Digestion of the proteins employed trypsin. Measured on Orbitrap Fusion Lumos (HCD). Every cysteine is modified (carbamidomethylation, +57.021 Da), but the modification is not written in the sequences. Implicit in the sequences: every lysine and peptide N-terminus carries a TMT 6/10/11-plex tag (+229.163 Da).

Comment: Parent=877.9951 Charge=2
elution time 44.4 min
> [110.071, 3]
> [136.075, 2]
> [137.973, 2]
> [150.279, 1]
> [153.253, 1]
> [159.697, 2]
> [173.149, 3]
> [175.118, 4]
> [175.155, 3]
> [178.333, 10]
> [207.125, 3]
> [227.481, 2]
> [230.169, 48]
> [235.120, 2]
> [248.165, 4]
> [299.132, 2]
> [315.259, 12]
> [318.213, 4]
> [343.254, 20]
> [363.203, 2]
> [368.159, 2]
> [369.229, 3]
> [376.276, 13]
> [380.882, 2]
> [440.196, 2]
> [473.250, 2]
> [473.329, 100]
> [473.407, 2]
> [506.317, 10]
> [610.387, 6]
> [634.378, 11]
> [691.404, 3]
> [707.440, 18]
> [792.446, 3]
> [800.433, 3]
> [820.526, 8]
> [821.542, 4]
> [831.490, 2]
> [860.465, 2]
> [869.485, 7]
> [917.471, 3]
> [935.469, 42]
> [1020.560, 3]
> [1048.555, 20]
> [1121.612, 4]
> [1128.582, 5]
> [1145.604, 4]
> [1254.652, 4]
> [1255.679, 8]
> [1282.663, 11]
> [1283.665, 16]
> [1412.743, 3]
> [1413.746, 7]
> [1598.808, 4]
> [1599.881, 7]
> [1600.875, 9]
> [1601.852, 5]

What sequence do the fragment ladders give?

Neutral mass 1753.976 Da (precursor m/z 877.9951, 2+).

y series, read from the C-terminus, beginning at water plus a proton (19.018):
y1 376.276: +357.258 = K(+229.16)
y2 473.329: +97.053 = P
y3 610.387: +137.058 = H
y4 707.440: +97.053 = P
y5 820.526: +113.086 = L/I
y ion 1121.612: +301.086 = an unresolved gap
y ion 1412.743: +291.131 = maybe Q + Y; order not shown
Delta (MH+ - last y): 342.24 = L/I with the terminal +229.16

b ions read from the N-terminal end; the starting point is a proton (1.007):
b1 343.254: +342.247 = L/I with the terminal +229.16
b2 506.317: +163.063 = Y
b3 634.378: +128.061 = Q
b4 691.404: +57.026 = G
b6 935.469: +244.065 = maybe D + E; order not shown
b7 1048.555: +113.086 = L/I
b8 1145.604: +97.049 = P
b9 1282.663: +137.059 = H
Last b -> MH+ - H2O (whole peptide): 454.31 = maybe K(+229.16) + P; order not shown

The steps fix LYQG[244.065 Da]LPHPK, where a mass stands for residues that they leave open. L = Leu or Ile.

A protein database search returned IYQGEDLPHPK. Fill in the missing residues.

244.065 Da is ED, whose residues add up to 244.070.
Total: 1753.977 Da calculated, 1753.976 Da from the precursor.

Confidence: confident, 99%
Annotation:
376.276 → y1
473.329 → y2
610.387 → y3
707.440 → y4
820.526 → y5
1121.612 → y8
1412.743 → y10
343.254 → b1
506.317 → b2
634.378 → b3
691.404 → b4
935.469 → b6
1048.555 → b7
1145.604 → b8
1282.663 → b9
1128.582 → b8-NH3
315.259 → a1
1020.560 → a7
869.485 → precursor-NH3++
207.125 → int(PH-CO)
235.120 → int(PH)
110.071 → immonium H
136.075 → immonium Y
230.169 → cleaved tag
1283.665 → b9 isotope